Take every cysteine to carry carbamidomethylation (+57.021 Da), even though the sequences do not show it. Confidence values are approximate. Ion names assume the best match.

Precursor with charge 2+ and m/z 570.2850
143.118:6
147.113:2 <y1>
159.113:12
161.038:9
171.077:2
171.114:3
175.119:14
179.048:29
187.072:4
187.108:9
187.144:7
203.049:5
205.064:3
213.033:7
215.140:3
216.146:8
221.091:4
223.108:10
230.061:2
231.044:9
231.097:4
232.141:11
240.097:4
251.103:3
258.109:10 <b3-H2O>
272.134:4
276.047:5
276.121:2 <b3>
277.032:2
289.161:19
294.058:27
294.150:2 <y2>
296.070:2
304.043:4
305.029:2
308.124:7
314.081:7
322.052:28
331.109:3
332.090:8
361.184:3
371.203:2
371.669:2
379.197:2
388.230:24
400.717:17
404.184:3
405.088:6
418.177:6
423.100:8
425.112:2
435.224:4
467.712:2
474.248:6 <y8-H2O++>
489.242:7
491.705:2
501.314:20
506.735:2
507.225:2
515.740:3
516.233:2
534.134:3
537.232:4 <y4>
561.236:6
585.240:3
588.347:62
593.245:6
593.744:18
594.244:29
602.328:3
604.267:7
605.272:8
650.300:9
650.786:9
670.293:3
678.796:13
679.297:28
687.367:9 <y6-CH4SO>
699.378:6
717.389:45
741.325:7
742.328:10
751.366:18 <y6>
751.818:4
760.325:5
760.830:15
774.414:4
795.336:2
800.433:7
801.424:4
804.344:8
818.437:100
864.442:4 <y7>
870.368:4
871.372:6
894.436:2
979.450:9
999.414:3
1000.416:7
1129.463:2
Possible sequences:
#1 SSTITLDQM(ox)K (confidence 90%)
Modified residues: oxidation on M9
Chemical formula: C46H82N12O19S
From protein: Programmed cell death protein 4 (PDCD4, A4IFD1)
Organism: Bos taurus
Stretches of unproven order: S1-T3, T5-L6, D7-Q8
Probably co-isolated: VSYGIGEEEHDQEGR [z=3] - y1 175.119, b2 187.108, y2 232.141, y3 361.184, y4 489.242, y5 604.267, y6 741.325, y7 870.368, y8 999.414

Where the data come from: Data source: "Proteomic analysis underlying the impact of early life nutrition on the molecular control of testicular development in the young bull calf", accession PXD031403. Organism(s): Bos taurus. Recorded for this sample: material: testes parenchyma. The proteins had been digested by trypsin. Tandem mass spectra were obtained on Q Exactive by means of HCD fragmentation.